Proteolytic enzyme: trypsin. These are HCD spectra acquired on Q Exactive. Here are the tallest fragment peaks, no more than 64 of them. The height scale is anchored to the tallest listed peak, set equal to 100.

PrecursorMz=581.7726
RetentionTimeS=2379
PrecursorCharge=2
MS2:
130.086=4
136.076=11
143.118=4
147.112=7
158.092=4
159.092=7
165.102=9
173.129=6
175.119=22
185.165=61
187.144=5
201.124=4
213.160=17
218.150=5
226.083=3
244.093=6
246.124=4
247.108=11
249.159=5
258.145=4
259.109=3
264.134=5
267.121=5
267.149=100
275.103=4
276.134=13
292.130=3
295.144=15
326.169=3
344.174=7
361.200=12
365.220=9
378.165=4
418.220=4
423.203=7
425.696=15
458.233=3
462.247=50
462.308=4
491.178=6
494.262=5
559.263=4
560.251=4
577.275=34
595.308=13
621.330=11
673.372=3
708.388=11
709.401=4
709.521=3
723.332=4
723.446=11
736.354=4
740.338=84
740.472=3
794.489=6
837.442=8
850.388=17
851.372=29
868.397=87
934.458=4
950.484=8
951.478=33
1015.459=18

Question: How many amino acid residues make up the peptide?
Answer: It has 8 residues.

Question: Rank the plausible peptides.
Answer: FFQYDTWR (99%)

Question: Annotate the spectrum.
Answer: 136.076 [immonium Y]; 158.092 [y1-NH3]; 159.092 [immonium W]; 175.119 [y1]; 264.134 [internal-QY-CO]; 267.149 [a2]; 276.134 [internal-FQ]; 292.130 [internal-QY]; 295.144 [b2]; 344.174 [y2-NH3]; 361.200 [y2]; 423.203 [b3]; 425.696 [y6-H2O 2+]; 462.247 [y3]; 559.263 [y4-H2O]; 560.251 [y4-NH3]; 577.275 [y4]; 740.338 [y5]; 850.388 [y6-H2O]; 851.372 [y6-NH3]; 868.397 [y6]; 1015.459 [y7]

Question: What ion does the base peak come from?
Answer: m/z 267.149 is assigned as a2, that is, the first 2 residues (FF), charge 1+, minus CO.

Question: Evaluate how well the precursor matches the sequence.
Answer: Calculated m/z 581.7694 implies an error of +5.4 ppm.